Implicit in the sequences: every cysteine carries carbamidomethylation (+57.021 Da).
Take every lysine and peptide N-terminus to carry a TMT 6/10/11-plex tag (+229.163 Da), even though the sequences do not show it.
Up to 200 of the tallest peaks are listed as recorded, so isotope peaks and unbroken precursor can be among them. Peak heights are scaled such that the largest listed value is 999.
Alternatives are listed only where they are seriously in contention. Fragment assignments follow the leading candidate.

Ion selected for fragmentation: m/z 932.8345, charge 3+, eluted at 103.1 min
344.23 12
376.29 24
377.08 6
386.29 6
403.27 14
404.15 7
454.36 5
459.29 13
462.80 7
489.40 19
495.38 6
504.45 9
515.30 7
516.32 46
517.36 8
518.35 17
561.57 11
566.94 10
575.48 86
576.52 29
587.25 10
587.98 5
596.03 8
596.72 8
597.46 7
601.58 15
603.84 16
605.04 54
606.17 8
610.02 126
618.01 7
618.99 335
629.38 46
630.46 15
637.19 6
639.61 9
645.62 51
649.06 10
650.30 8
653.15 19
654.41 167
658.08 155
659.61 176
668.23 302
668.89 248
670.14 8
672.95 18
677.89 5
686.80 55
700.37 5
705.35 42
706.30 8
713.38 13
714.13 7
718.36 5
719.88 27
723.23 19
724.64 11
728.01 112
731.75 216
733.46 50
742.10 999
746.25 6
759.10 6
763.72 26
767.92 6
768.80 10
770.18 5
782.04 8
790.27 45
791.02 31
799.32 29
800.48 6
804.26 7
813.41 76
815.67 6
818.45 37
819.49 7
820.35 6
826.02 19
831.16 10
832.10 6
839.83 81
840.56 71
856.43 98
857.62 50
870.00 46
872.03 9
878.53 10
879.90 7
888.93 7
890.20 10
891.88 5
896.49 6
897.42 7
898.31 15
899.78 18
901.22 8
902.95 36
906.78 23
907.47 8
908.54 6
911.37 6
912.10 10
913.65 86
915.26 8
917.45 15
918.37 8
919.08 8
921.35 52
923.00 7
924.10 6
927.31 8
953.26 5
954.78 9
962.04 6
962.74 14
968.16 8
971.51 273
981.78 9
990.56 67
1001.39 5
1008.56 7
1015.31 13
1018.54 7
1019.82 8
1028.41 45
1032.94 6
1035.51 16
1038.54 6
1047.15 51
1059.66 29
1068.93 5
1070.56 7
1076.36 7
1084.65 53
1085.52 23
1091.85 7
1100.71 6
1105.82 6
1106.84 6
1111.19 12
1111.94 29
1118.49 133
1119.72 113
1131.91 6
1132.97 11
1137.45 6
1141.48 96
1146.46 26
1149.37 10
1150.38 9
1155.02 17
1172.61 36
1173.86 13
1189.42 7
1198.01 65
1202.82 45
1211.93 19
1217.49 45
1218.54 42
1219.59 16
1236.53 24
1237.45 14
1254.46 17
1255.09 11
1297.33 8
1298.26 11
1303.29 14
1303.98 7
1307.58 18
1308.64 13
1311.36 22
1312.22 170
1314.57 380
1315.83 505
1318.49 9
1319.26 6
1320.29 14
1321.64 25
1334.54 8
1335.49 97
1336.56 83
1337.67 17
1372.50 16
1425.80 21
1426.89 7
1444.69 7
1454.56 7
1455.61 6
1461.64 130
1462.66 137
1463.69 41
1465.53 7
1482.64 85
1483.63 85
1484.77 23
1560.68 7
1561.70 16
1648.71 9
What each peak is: 516.32 [y(4)]; 629.38 [y(5) +L]; 856.43 [y(7) +NL]; 971.51 [y(8) +D]; 1118.49 [y(9) +F]; 1217.49 [y(10) +V]; 1314.57 [y(11) +P]; 658.08 [y(11)(2+)]; 1461.64 [y(12) +F]; 731.75 [y(12)(2+)]; 575.48 [b(8)(2+)]; 1236.53 [b(9) +S]; 618.99 [b(9)(2+)]; 1335.49 [b(10) +V]; 668.23 [b(10)(2+)]; 1482.64 [b(11) +F]; 742.10 [b(11)(2+)]; 790.27 [b(12)(2+) +P]; 839.83 [b(13)(2+) +V]; 913.65 [b(14)(2+) +F]; 1028.41 [b(16)(2+) +DN]; 1084.65 [b(17)(2+) +L]; 1141.48 [y(20)(2+) or b(18)(2+)]; 517.36 [y(4) isotope]; 630.46 [y(5) isotope]; 857.62 [y(7) isotope]; 1237.45 [b(9) isotope]; 1336.56 [b(10) isotope]; 1462.66 [y(12) isotope]; 1483.63 [b(11) isotope]
Assignment: REFTGSQNSVFPVFDNLLLLDR
Conf.: 0.99
Theoretical neutral mass: 2795.4809 Da | Precursor mass error: +0.3 ppm | Matched intensity: 51% | Protein: Vacuolar protein sorting-associated protein 33A (Vps33a, Q9D2N9) | Protein positions: 211-232 | Precursor neutral mass: 2795.482 Da

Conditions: Sampled organism(s): Mus musculus. Protein digestion was performed with trypsin. Note that fragmentation was by CID. Expect fragment mass errors of up to 0.5 m/z.